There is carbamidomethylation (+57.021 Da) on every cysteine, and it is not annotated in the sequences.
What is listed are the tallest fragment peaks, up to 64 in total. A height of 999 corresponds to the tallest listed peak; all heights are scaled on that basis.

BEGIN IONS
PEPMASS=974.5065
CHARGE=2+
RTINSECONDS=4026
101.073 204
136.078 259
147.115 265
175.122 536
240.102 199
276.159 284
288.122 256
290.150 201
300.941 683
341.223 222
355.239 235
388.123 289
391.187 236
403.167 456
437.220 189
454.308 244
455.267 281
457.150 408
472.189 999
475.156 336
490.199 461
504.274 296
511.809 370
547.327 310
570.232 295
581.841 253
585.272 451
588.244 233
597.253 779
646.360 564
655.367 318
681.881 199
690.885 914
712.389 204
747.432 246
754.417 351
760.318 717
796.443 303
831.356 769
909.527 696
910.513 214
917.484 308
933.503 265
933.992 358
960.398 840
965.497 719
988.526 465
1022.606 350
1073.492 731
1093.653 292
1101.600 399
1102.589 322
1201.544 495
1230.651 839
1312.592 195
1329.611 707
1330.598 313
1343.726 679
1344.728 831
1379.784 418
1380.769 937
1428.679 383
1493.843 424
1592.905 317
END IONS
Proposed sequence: QEM(ox)SLIELAYHILDEK (high, 99%)
Elemental formula: C86H138N20O29S
Theoretical neutral mass: 1946.9659 Da
Precursor error: +16.7 ppm
Explained intensity: 26%
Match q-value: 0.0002
Organism: Brochothrix thermosphacta
Neutral mass: 1946.998 Da
Order not fixed by the main ion series: Q1-L5, H11-I12
Matched peaks: 101.073 [a_1]; 136.078 [Imm-Y]; 147.115 [y_1]; 240.102 [b_2-H2O]; 276.159 [y_2]; 388.123 [b_3-NH3]; 391.187 [y_3]; 475.156 [b_4-NH3]; 504.274 [y_4]; 588.244 [b_5-NH3]; 754.417 [y_6]; 917.484 [y_7]; 965.497 [p-H2O++]; 988.526 [y_8]; 1101.600 [y_9]; 1230.651 [y_10]; 1343.726 [y_11]; 1344.728 [y_11 isotope]

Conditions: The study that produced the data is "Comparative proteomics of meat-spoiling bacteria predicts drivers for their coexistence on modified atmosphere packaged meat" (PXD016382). Conditions of this sample: material: bacterial cells; medium: meat simulation medium; time: exponential growth phase. Digested with trypsin. Fragmentation by HCD; spectra measured on Q Exactive HF-X.